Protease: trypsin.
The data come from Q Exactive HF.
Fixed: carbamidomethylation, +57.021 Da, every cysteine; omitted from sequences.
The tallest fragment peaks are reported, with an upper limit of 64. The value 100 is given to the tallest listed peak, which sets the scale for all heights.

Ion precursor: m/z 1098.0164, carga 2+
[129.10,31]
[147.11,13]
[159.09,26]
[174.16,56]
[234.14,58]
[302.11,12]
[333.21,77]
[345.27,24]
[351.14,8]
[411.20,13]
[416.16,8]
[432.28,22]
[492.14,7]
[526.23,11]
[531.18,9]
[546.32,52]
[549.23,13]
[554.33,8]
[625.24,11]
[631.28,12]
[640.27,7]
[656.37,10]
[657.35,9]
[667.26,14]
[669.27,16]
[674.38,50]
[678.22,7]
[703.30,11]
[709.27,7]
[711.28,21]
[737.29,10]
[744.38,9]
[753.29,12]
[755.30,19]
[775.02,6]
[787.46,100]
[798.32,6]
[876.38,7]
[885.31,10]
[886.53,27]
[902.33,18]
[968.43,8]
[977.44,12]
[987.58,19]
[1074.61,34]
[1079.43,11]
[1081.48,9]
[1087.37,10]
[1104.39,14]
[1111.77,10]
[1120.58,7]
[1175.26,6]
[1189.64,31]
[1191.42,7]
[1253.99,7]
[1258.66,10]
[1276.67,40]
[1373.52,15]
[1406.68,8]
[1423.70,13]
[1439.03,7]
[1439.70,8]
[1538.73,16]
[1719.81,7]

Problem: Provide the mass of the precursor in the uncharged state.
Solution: 2194.018 Da = 2 × (m/z − 1.00728).

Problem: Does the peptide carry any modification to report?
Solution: Yes, record oxidation on M7.

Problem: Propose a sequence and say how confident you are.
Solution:
1) QIWDNDM(ox)SDSTVLQNVVSK, very strong, 99%

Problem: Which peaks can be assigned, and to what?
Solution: 147.11 is y1 +K | 234.14 is y2 +S | 333.21 is y3 +V | 432.28 is y4 +V | 546.32 is y5 +N | 674.38 is y6 +Q | 787.46 is y7 +L | 886.53 is y8 +V | 987.58 is y9 +T | 1074.61 is y10 +S | 1189.64 is y11 +D | 1276.67 is y12 +S | 1423.70 is y13 +M(ox) | 1538.73 is y14 +D | 977.44 is y17(2+) +WDN | 129.10 is y1-H2O | 656.37 is y6-H2O | 657.35 is y6-NH3 | 1258.66 is y12-H2O | 1406.68 is y13-NH3 | 411.20 is b3-NH3 | 526.23 is b4-NH3 | 640.27 is b5-NH3 | 755.30 is b6-NH3 | 902.33 is b7-NH3 | 1104.39 is b9-NH3 | 1191.42 is b10-NH3 | 302.11 is WD internal | 416.16 is WDN internal | 492.14 is DNDM(ox) internal | 531.18 is WDND internal | 159.09 is W immonium

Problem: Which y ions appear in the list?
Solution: y1, y2, y3, y4, y5, y6, y7, y8, y9, y10, y11, y12, y13, y14 and y17.

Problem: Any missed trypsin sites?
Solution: It has none.

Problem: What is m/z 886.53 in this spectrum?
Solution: Ion: y8. m/z: 886.53. Corresponds to the last 8 residues (VLQNVVSK), charge 1+.

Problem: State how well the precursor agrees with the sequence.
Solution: m/z (calc) = 1098.0179; error = -1.4 ppm.